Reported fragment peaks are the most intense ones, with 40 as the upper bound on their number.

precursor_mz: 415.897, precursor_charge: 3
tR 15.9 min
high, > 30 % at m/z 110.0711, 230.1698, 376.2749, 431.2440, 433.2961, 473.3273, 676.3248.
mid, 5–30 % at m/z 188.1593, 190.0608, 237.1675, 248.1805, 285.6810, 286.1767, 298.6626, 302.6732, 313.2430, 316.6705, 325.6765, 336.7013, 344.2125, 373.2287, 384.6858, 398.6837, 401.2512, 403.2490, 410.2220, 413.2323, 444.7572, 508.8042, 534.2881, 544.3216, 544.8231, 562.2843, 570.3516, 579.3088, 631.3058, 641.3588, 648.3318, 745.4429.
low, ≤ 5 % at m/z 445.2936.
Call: (tmt)-NSMNHGK(tmt)
Chance of being right: 99%
Next best: none found
Elemental formula: C46[13C]8H90N14[15N]2O15S | Calculated mass: 1244.6701 Da | Cleavages seen: 6 of 6 | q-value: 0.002 | Neutral mass: 1244.669 Da | Order taken from the database: none
Fragment ions: 376.2749 is y1; 433.2961 is y2; 570.3516 is y3; 285.6810 is y3²⁺; 344.2125 is b1; 431.2440 is b2; 562.2843 is b3; 676.3248 is b4; 413.2323 is b2-H2O; 398.6837 is b5-NH3²⁺; 403.2490 is a2; 534.2881 is a3; 648.3318 is a4; 410.2220 is precursor-NH3³⁺; 110.0711 is Imm-H; 230.1698 is tag ion

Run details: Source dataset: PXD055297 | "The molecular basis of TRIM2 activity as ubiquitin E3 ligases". Organisms in this study: Homo sapiens and Mus musculus. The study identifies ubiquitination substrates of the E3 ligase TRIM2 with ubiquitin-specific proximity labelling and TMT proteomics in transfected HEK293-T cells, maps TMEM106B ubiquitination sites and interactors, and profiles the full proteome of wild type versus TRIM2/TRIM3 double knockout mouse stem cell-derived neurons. Enzymatic digestion was performed using trypsin. Peptides were fragmented with HCD.